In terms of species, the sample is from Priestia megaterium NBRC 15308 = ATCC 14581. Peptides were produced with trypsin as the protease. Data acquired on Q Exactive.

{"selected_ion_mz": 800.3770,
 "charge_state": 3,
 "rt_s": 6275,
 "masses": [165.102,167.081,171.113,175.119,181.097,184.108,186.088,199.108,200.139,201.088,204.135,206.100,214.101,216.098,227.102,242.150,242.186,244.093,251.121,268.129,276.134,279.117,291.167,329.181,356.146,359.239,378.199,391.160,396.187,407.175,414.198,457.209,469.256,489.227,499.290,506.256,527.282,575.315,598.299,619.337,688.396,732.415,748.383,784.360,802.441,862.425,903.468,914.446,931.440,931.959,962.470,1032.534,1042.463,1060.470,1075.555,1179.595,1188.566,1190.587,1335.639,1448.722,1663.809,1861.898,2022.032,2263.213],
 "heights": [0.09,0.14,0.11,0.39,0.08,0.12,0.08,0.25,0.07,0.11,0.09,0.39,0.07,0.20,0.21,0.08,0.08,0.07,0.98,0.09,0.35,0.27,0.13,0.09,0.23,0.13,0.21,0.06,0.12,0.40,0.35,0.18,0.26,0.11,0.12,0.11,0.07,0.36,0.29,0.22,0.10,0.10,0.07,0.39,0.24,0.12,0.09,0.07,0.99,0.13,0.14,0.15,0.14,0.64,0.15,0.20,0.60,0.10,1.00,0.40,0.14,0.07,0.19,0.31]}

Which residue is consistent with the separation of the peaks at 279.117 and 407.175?
Peak-to-peak difference 128.058; matches glutamine (Q), residue mass 128.059.

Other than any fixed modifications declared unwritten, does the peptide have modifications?
Negative.

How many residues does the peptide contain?
The peptide is 19 residues long.

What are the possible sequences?
MFQMPTSQIFKEFGEEFFR
Certainty: 99%
Alternative assignments: none in contention

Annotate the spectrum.
PT-CO internal	171.113
y1	175.119
PT-H2O internal	181.097
PT internal	199.108
SQ internal	216.098
QI internal	242.150
a2	251.121
FQ internal	276.134
b2	279.117
SQI internal	329.181
b3	407.175
PTSQ internal	414.198
y7-H2O++	457.209
y3	469.256
PTSQI internal	527.282
y4	598.299
y6	784.360
y7	931.440
y8-H2O	1042.463
y8	1060.470
y9	1188.566
y10	1335.639
y11	1448.722
y13	1663.809
y15	1861.898
Likely co-fragmented peptide: LKTDYLDLLLLHRPDPLMDPEEVAEAFNELQSSGK [z=5] - y2 204.135, b2 242.186, y3 291.167, y4 378.199, y5 506.256, y6 619.337, y7 748.383, y8 862.425, b19 2263.213